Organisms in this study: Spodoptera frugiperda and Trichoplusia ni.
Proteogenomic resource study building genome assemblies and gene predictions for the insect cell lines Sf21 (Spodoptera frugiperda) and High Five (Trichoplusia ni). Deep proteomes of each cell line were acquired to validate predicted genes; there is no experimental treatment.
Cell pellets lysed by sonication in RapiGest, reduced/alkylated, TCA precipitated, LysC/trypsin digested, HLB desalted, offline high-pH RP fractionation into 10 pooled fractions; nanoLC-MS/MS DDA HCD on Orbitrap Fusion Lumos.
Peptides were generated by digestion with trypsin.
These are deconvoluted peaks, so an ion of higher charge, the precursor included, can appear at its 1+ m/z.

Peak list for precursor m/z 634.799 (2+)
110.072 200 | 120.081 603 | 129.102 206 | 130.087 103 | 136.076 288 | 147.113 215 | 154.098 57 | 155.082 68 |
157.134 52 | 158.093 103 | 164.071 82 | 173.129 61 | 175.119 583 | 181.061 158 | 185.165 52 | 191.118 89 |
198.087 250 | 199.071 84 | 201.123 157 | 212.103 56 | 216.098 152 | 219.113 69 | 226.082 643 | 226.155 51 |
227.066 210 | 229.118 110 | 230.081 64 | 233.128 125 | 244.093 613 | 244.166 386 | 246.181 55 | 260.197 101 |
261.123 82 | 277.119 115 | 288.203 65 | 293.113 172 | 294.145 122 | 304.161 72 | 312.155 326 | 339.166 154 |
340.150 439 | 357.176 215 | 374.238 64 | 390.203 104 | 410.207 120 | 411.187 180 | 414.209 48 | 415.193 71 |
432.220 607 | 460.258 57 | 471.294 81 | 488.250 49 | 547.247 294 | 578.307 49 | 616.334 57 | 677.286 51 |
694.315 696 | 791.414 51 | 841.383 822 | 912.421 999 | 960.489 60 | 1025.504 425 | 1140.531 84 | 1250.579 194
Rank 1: QDIAFFDQER
P(correct): 0.99
Elemental formula: C56H81N15O19
Monoisotopic mass: 1267.5833 Da
Share of listed intensity explained: 66%
Marked peaks:
y1	175.119
y2	304.161
y3	432.220
y4	547.247
y5	694.315
y6	841.383
y7	912.421
y8	1025.504
y9	1140.531
b2	244.093
b3	357.176
y1-NH3	158.093
y3-H2O	414.209
y3-NH3	415.193
y5-NH3	677.286
b2-H2O	226.082
b2-NH3	227.066
b3-H2O	339.166
b3-NH3	340.150
b4-H2O	410.207
b4-NH3	411.187
a2	216.098
internal-AF-CO	191.118
internal-DI-CO	201.123
internal-AF	219.113
internal-DI	229.118
Imm-F	120.081